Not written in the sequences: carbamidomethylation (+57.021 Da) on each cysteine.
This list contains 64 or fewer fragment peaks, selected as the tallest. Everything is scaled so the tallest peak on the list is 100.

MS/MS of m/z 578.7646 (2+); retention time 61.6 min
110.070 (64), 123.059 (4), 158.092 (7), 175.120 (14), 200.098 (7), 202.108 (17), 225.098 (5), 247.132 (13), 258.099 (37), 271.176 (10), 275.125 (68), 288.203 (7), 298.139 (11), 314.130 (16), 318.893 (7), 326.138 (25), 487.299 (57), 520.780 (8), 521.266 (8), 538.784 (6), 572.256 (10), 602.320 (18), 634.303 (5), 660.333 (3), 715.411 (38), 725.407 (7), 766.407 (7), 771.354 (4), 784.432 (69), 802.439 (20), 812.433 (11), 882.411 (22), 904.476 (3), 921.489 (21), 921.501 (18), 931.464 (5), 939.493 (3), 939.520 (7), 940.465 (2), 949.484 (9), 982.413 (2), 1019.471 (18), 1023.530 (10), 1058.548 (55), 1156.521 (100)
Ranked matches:
1. HHS[Phospho]IDAQLR	99%
Elemental formula: C45H74N17O17P
Theoretical neutral mass: 1155.5186 Da
Backbone bonds with an ion: 7 of 8
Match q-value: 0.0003
Order not fixed by the main ion series: A6-Q7
Explained peaks: 1156.521 (parent), 784.432 (y7-H3PO4), 275.125 (b2), 110.070 (H immonium), 487.299 (y4), 715.411 (y6), 882.411 (y7), 921.489 (y8-H3PO4), 1019.471 (y8), 602.320 (y5), 175.120 (y1), 247.132 (a2), 271.176 (y2-NH3), 572.256 (b5-H3PO4), 288.203 (y2), 158.092 (y1-NH3), 771.354 (b7-H3PO4), 982.413 (b8)

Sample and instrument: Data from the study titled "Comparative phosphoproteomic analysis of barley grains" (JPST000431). enzyme=trypsin. Spectrometer: TripleTOF 5600.